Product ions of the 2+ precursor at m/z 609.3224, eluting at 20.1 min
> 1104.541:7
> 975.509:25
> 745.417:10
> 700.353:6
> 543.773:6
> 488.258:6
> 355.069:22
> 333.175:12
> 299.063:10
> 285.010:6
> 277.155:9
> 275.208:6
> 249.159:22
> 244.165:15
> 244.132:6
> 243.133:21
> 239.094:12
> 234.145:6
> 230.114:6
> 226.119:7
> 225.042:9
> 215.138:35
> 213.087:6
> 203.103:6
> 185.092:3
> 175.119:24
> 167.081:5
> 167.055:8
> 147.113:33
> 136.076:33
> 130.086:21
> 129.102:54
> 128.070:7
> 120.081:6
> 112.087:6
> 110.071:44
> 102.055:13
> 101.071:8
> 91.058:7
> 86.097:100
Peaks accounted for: 147.113 is y1 +K, 275.208 is y2 +K, 745.417 is y6, 975.509 is y8 +TE, 488.258 is y8++, 1104.541 is y9 +E, 243.133 is b2 +IE, 129.102 is y1-H2O, 130.086 is y1-NH3, 543.773 is y9-H2O++, 215.138 is a2, 86.097 is Imm-L/I, 101.071 is Imm-Q, 102.055 is Imm-E
ID: IETENDQLKK - 99%
Mass error: +0.3 ppm
Cleavages seen: 5 of 9
From protein: Myosin tail region-interacting protein MTI1 (BBC1, P47068)
Location: 244-253
Organism: Saccharomyces cerevisiae
Measured neutral mass: 1216.630 Da
Stretches of unproven order: T3-E4, N5-L8

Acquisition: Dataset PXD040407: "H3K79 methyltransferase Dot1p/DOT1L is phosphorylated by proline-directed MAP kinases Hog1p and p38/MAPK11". organism=Saccharomyces cerevisiae. Experimental condition: material: purified Dot1p protein (gel band). The enzyme used for digestion was trypsin. MS instrument: Q Exactive HF.